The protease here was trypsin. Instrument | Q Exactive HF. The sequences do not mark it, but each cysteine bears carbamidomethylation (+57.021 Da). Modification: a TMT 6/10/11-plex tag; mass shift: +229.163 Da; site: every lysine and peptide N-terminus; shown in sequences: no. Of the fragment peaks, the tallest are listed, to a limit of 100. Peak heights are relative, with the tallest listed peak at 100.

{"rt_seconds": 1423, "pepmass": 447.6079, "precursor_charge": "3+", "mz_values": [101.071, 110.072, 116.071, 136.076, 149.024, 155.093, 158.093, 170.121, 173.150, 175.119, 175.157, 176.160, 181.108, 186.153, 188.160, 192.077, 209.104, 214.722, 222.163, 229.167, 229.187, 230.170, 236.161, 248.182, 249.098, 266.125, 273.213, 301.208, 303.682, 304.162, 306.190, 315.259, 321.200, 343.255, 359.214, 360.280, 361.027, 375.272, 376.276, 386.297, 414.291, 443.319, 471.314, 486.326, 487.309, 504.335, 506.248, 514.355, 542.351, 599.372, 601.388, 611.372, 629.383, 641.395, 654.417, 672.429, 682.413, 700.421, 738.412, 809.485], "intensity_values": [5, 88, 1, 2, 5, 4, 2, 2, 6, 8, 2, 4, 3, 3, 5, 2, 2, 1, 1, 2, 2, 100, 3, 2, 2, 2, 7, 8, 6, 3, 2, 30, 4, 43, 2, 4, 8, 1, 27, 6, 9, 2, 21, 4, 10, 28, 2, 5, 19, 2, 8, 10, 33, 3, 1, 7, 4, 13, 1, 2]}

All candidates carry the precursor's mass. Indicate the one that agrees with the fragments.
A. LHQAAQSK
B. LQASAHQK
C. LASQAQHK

The answer is LQASAHQK, option B.

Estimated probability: 99%
Interpreted peaks: 101.071 = Imm-Q; 110.072 = Imm-H; 181.108 = AH-CO internal; 209.104 = AH internal; 230.170 = whole tag; 266.125 = HQ internal; 315.259 = a1; 321.200 = y3++; 343.255 = b1; 376.276 = y1; 443.319 = a2; 471.314 = b2; 486.326 = y2-H2O; 487.309 = y2-NH3; 504.335 = y2; 514.355 = a3; 542.351 = b3; 601.388 = a4; 611.372 = b4-H2O; 629.383 = b4; 641.395 = y3; 672.429 = a5; 682.413 = b5-H2O; 700.421 = b5